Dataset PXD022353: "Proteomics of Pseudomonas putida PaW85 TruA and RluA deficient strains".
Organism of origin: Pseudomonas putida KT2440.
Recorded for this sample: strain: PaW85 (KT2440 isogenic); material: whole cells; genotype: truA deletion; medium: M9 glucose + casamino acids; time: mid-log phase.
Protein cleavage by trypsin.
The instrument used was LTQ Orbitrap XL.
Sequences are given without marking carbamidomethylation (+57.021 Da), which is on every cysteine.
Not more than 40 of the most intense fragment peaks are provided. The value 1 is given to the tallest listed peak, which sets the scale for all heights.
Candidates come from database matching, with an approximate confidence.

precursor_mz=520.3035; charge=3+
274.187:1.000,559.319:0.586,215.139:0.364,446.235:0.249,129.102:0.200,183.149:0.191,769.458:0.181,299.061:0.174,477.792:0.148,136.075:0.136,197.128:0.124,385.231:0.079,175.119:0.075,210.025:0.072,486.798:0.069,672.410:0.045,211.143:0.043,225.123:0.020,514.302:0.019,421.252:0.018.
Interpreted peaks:
175.119	y1
274.187	y2
446.235	y4
559.319	y5
769.458	y7
385.231	y7 2+
225.123	b2-H2O
215.139	a2
514.302	precursor-H2O 3+
183.149	PI-CO internal
211.143	PI internal
136.075	Imm-Y
Top hit: EIQKKYPIIGDVR [near certain]
Bond coverage: 5 of 12
From protein: 5-aminovalerate aminotransferase DavT (davT, Q88RB9)
Protein positions: 338-350
Species: Pseudomonas putida
Observed mass: 1557.889 Da